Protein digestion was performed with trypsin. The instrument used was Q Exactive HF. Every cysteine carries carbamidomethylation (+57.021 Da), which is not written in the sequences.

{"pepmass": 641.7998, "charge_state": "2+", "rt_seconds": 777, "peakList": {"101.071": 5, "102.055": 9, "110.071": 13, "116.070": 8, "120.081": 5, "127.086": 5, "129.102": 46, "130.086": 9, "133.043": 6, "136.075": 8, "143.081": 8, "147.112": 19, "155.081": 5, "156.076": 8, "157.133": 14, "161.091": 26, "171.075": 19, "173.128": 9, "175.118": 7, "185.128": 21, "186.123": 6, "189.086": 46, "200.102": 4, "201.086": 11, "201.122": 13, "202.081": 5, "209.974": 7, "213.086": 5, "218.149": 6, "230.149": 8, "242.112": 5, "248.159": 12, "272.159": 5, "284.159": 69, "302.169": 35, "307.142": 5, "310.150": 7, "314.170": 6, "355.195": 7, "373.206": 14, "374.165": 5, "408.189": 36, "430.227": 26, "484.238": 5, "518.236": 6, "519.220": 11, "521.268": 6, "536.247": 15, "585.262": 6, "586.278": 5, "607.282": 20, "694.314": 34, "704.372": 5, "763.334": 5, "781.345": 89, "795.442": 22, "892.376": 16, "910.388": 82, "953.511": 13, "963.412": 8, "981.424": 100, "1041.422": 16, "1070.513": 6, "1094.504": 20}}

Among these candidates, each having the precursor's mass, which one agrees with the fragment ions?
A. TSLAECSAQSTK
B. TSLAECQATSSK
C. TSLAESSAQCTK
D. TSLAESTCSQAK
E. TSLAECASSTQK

C, i.e. TSLAESSAQCTK.

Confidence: 99%
Peaks accounted for:
101.071,imm(Q)
102.055,imm(E)
129.102,y1-H2O+
130.086,y1-NH3+
133.043,imm(C(cam))
147.112,y1+
157.133,int LA-CO
161.091,a2+
171.075,b2-H2O+
173.128,int SL-CO
185.128,int LA
189.086,b2+
200.102,int AQ
201.086,int AE
201.122,int SL
230.149,y2-H2O+
248.159,y2+
272.159,int SLA
284.159,b3-H2O+
302.169,b3+
314.170,int LAE
355.195,b4-H2O+
373.206,b4+
374.165,int SSAQ
408.189,y3+
484.238,b5-H2O+
518.236,y4-H2O+
519.220,y4-NH3+
536.247,y4+
607.282,y5+
694.314,y6+
763.334,y7-H2O+
781.345,y7+
892.376,y8-H2O+
910.388,y8+
963.412,y9-H2O+
981.424,y9+
1094.504,y10+